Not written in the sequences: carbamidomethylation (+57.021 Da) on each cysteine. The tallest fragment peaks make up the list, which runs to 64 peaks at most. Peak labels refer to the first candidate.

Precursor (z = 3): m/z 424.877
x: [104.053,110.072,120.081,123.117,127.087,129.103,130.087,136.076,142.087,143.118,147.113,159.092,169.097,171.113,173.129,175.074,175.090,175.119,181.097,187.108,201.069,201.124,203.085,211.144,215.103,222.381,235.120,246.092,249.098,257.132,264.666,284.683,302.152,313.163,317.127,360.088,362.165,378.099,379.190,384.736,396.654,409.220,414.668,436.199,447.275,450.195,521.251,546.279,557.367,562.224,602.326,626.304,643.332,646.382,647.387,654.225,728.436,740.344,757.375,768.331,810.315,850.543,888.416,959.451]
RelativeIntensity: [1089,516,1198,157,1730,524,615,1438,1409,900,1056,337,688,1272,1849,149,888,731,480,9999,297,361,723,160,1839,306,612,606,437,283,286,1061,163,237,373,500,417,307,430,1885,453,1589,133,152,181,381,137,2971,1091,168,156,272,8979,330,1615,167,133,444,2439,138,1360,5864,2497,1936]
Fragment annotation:
mz,ion
175.119,y1 +R
409.220,y3 +SF
546.279,y4 +H
643.332,y5 +P
757.375,y6 +N
379.190,y6++
888.416,y7 +M
959.451,y8 +A
215.103,b2 +DV
626.304,y5-NH3
313.163,y5-H2O++
740.344,y6-NH3
436.199,y7-NH3++
521.251,y9-NH3++
187.108,a2
143.118,internal-VA-CO
171.113,internal-VA
175.090,internal-AM-CO
203.085,internal-AM
235.120,internal-PH
246.092,internal-MN
302.152,internal-VAM
317.127,internal-AMN
104.053,imm. M
110.072,imm. H
120.081,imm. F
Assignment: DVVAMNPHSFR [99%]
PTMs: none
Calculated mass: 1271.6081 Da
Intensity explained: 60%
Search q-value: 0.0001
Taxon: Verticillium dahliae

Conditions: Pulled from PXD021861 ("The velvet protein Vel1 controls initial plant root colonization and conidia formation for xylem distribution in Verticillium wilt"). The sample analysed here came from Verticillium dahliae JR2. Mycelium grown 72 h in potato dextrose medium; lysate GFP-Trap pull-down, glycine elution, chloroform-methanol precipitation, RapiGest, trypsin digestion, StageTip cleanup; nanoLC on PepMap C18 50 cm column, Q Exactive HF, HCD, label-free quantification. Conditions of this sample: strain: JR2; material: mycelium; medium: potato dextrose medium; time: 72 h growth; extract: GFP-Trap affinity pull-down. Enzyme: trypsin. Recorded on Q Exactive HF. Multiply charged fragments may be listed at their singly charged m/z, since the data were charge-deconvoluted.